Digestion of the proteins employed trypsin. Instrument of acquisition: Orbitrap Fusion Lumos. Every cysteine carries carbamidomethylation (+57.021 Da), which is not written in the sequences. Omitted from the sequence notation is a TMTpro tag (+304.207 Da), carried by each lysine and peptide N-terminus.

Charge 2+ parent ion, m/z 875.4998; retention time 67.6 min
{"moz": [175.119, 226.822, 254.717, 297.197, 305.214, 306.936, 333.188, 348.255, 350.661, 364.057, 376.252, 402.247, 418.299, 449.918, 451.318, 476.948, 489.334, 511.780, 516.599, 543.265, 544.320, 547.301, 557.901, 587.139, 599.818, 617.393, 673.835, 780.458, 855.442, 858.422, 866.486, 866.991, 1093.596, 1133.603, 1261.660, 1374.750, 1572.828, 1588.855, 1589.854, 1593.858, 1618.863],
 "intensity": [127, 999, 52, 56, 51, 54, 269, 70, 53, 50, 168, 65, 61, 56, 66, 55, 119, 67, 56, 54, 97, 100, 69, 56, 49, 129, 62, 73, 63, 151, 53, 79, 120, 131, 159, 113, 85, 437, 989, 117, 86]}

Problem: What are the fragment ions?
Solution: y1 +R = 175.119, y3 +LN = 402.247, y5 +AA = 544.320, y10 = 1133.603, y11 +Q = 1261.660, y12 +I = 1374.750, b1 +A = 376.252, b2 +I = 489.334, b3 +Q = 617.393, b4 +Y = 780.458, b7 +NQA = 1093.596, a1 = 348.255, precursor-18^2 = 866.486, precursor-17^2 = 866.991, intact tag = 305.214

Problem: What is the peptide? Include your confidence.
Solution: AIQYNQAIAALNR
Estimated confidence: 99%
Could also be: nothing close

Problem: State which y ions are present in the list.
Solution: y1, y3, y5, y10, y11 and y12.

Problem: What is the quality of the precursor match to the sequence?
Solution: Against the calculated m/z of 875.5002, the error is -0.4 ppm.